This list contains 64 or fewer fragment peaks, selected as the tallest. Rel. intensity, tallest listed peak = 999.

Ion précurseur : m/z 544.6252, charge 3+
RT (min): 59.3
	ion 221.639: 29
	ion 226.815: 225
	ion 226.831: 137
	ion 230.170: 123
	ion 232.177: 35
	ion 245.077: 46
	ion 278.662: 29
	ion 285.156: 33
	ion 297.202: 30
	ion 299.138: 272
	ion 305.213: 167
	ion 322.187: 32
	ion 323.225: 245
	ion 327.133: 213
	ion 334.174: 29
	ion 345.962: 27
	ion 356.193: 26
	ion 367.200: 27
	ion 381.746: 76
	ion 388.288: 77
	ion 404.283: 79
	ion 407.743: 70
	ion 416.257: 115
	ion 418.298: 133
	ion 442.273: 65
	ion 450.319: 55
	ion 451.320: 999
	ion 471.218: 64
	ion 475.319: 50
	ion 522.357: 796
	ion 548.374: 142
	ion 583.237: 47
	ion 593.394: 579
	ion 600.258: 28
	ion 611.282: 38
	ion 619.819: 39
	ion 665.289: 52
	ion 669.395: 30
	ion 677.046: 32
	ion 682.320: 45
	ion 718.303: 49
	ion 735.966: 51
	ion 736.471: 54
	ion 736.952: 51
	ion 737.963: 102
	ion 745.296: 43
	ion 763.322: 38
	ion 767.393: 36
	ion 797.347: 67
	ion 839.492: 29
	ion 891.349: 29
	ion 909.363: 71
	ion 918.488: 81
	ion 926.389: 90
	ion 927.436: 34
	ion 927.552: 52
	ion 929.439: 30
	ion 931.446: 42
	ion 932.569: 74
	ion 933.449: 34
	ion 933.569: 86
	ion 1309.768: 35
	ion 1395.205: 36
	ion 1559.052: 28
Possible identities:
- YYLGNADEIAAK(tmtpro) (0.99)
Formula: C68[13C]7H115N15[15N]2O23; Monoisotopic mass: 1630.8527 Da; Explained intensity: 54%; Order not fixed by the main ion series: L3-N5
Peak identities: 451.320 = y1, 522.357 = y2, 593.394 = y3, 299.138 = a2, 327.133 = b2, 305.213 = tag ion, 926.389 = b8, 909.363 = b8-NH3, 797.347 = b7, 665.289 = b6-NH3, 245.077 = int(DE), 682.320 = b6, 611.282 = b5, 285.156 = int(LGN), 297.202 = y3++, 334.174 = int(YLG), 356.193 = int(LGNA)

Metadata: Digestion of the proteins employed trypsin. The mass spectrometer used for acquisition was Orbitrap Fusion Lumos.